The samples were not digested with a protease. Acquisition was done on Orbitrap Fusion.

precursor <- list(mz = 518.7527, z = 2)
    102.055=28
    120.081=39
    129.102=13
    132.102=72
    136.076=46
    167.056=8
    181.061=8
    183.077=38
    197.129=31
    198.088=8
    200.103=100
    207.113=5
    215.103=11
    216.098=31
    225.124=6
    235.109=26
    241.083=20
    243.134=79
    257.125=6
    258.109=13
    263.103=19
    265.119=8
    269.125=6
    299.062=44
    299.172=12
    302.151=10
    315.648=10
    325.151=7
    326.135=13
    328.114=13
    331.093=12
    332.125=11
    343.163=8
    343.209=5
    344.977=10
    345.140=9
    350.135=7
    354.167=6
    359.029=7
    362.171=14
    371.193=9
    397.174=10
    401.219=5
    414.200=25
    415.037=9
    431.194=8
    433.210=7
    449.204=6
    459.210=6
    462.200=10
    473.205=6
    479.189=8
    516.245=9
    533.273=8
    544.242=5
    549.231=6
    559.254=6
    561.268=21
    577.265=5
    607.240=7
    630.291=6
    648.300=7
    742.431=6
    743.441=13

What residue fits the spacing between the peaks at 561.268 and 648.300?
Taking the difference yields 87.032, in agreement with serine (S), residue mass 87.032.

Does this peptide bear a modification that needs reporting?
Modifications to report: none.

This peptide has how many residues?
9 amino acid residues.

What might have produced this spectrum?
AQVDFSQEL, 99%

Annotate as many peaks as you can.
y1 +L at 132.102 | b2 +AQ at 200.103 | b3 +V at 299.172 | b4 +D at 414.200 | b5 +F at 561.268 | b6 +S at 648.300 | y2-H2O at 243.134 | y3-H2O at 371.193 | y4-NH3 at 459.210 | b2-NH3 at 183.077 | b4-NH3 at 397.174 | b5-NH3 at 544.242 | b6-H2O at 630.291 | a5 at 533.273 | internal-SQ-H2O at 198.088 | internal-FS-CO at 207.113 | internal-VD at 215.103 | internal-SQ at 216.098 | internal-FS at 235.109 | internal-QE at 258.109 | internal-DF at 263.103 | internal-DFS-H2O at 332.125 | internal-QVD at 343.163 | internal-SQE at 345.140 | internal-DFS at 350.135 | internal-VDF at 362.171 | internal-VDFS at 449.204 | immonium E at 102.055 | immonium F at 120.081

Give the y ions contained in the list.
y1.

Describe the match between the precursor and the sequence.
+3.4 ppm, based on a calculated m/z of 518.7509.

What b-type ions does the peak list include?
b2, b3, b4, b5 and b6.

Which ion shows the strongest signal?
The peak at m/z 200.103 is assigned to b2, which represents the first 2 residues (AQ), charge 1+.